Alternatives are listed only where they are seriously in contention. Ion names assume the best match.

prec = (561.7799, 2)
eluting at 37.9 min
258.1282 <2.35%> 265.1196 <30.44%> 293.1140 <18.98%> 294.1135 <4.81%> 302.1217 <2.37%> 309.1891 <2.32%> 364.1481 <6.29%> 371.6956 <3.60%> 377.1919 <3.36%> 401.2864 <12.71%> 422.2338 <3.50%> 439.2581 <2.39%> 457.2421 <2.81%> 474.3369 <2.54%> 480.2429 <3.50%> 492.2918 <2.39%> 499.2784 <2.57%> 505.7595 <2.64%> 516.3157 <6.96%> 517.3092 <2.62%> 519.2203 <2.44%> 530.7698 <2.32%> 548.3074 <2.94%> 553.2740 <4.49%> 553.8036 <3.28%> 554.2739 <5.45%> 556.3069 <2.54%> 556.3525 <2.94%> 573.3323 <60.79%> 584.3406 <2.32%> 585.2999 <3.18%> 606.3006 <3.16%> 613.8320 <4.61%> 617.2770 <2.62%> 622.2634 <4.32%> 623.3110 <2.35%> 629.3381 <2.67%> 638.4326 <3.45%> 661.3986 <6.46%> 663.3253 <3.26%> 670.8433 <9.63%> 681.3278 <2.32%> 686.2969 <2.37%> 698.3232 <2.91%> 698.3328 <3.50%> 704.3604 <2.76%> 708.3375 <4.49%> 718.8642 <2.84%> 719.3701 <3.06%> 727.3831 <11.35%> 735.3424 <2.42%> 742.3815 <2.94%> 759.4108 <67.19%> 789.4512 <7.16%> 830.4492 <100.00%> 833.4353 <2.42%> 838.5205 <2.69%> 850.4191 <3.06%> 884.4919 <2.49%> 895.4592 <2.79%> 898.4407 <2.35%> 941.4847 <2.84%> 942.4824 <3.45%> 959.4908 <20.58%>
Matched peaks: 265.12 a2+, 293.11 b2+, 364.15 b3+, 371.70 y6-NH3++, 401.29 y3+, 480.24 y8++, 499.28 y4-NH3+, 516.32 y4+, 553.27 precursor-NH3++, 556.31 y5-NH3+, 573.33 y5+, 742.38 y6-NH3+, 759.41 y6+, 830.45 y7+, 941.48 y8-H2O+, 959.49 y8+
Rank 1: YEAWGDILR 0.99
Theoretical neutral mass: 1121.5506 Da | Precursor mass error: -4.7 ppm | Cleavages seen: 6 of 8 | Residues the ladder does not order: I7-R9

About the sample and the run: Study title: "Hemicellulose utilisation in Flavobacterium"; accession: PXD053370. Sample organism: Flavobacterium sp. F52. Cultures harvested at mid-late growth, lysed by boiling in LDS buffer, single SDS-PAGE gel band excised, reduced/alkylated, trypsin digested; nanoLC-ESI-MS/MS on Orbitrap Fusion, 60 min gradient, 25 cm column; MaxQuant LFQ. Sample conditions: material: whole cells; medium: minimal A medium with glucose. Enzymatic digestion was performed using trypsin. Spectrometer: Orbitrap Fusion.